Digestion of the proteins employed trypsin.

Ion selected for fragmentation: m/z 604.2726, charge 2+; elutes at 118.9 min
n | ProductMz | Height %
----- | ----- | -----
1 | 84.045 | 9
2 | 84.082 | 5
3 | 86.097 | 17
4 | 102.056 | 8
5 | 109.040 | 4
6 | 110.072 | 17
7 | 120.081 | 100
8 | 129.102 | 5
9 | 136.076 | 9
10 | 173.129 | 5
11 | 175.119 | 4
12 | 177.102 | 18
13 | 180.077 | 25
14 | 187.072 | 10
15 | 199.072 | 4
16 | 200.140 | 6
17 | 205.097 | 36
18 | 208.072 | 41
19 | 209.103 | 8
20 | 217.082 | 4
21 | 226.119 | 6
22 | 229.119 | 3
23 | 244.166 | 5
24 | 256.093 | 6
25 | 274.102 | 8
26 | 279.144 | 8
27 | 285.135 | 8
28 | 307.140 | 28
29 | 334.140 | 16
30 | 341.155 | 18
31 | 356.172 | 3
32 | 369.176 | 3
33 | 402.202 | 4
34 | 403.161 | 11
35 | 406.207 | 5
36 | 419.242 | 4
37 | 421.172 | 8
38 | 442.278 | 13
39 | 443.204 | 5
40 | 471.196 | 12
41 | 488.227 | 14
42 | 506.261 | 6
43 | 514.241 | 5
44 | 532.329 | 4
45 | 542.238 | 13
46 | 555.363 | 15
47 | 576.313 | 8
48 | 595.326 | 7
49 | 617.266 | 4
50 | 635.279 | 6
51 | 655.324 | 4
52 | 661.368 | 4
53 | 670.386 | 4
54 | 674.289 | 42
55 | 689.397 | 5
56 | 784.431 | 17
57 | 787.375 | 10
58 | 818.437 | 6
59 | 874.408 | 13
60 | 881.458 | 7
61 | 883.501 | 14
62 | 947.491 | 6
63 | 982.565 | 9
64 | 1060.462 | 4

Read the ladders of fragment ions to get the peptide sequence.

The precursor m/z of 604.2726 at charge 2+ translates to a neutral mass of 1206.531 Da.

The y ions, taken from the C-terminus, build up from water plus a proton (19.018):
y(n) 341.155: +322.137 = a gap that this step does not resolve
y(n) 488.227: +147.072 = F
y(n) 617.266: +129.039 = E
y(n) 674.289: +57.023 = G
y(n) 787.375: +113.086 = L/I
y(n) 874.408: +87.033 = S
y(n) 1060.462: +186.054 = a gap (could be A + D, or E + G, in either order)
Final y -> MH+: 147.08 = F

b-ion series, N-terminus onward, starting at 1.007 (a proton):
b2 205.097: +204.090 = a gap (could be F + G, in either order)
b3 334.140: +129.043 = E
b4 421.172: +87.032 = S

The complement of y 1060.462 lies 57.01 from b 205.097: G

These singly charged ions give only part of the sequence: FGESLGEF[322.137 Da]. Any L could be I.

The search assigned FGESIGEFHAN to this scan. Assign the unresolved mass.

322.137: HAN, 322.139 by calculation
Its calculated mass is 1206.531 Da, and the precursor gives 1206.531.

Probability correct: 99%
Peak identities: 341.155 y(3) | 488.227 y(4) | 617.266 y(5) | 674.289 y(6) | 787.375 y(7) | 874.408 y(8) | 1060.462 y(10) | 205.097 b(2) | 334.140 b(3) | 421.172 b(4) | 187.072 y(2)-NH3 | 471.196 y(4)-NH3 | 403.161 b(4)-H2O | 177.102 a(2) | 199.072 int ES-H2O | 209.103 int HA | 217.082 int ES | 256.093 int GES-H2O | 274.102 int GES | 285.135 int FH | 356.172 int FHA | 84.045 imm. E-H2O | 86.097 imm. L/I | 102.056 imm. E | 110.072 imm. H | 120.081 imm. F